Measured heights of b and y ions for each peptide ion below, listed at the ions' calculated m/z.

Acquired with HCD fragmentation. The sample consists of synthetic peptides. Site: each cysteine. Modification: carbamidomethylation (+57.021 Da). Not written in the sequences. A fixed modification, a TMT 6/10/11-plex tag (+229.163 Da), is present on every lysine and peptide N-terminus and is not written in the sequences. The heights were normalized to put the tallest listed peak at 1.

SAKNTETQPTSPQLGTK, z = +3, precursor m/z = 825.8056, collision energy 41
317.202:0.420 b(1)
373.252:0.110 b(3)^2+
376.276:0.760 y(1)
388.239:0.270 b(2)
430.274:0.200 b(4)^2+
477.323:0.310 y(2)
480.798:0.180 b(5)^2+
530.814:0.030 y(8)^2+
534.345:1.000 y(3)
545.319:0.500 b(6)^2+
595.843:0.220 b(7)^2+
647.429:0.510 y(4)
659.872:0.110 b(8)^2+
745.497:0.120 b(3)
775.488:0.220 y(5)
859.540:0.270 b(4)
872.540:0.240 y(6)
959.572:0.070 y(7)
960.588:0.100 b(5)
1050.571:0.050 b(16)^2+
1089.630:0.210 b(6)
1190.678:0.040 b(7)
1318.737:0.040 b(8)

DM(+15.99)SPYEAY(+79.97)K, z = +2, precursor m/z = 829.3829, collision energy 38
345.197:1.000 b(1)
376.276:0.480 y(1)
492.233:0.170 b(2)
540.254:0.040 y(6)^2+
579.265:0.190 b(3)
619.305:0.230 y(2)
690.343:0.420 y(3)
819.385:0.070 y(4)
839.381:0.030 b(5)
968.423:0.060 b(6)
982.448:0.080 y(5)
1039.460:0.040 b(7)
1079.501:0.380 y(6)
1166.533:0.090 y(7)
1282.490:0.020 b(8)

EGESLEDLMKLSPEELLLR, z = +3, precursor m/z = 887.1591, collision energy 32
175.119:0.400 y(1)
288.203:0.040 y(2)
359.213:0.190 b(1)
416.234:0.030 b(2)
514.371:0.200 y(4)
545.277:0.140 b(3)
632.309:0.060 b(4)
643.414:0.130 y(5)
713.945:0.120 y(10)^2+
745.393:0.060 b(5)
779.465:0.090 y(11)^2+
795.926:0.380 b(10)^2+
836.007:1.000 y(12)^2+
852.468:0.430 b(11)^2+
869.509:0.250 y(7)
874.436:0.110 b(6)
893.521:0.120 y(13)^2+
895.984:0.390 b(12)^2+
956.541:0.240 y(8)
989.462:0.460 b(7)
1009.032:0.080 b(14)^2+
1058.100:0.070 y(16)^2+
1069.625:0.130 y(9)
1073.553:0.160 b(15)^2+
1102.547:0.050 b(8)
1243.179:0.100 b(18)^2+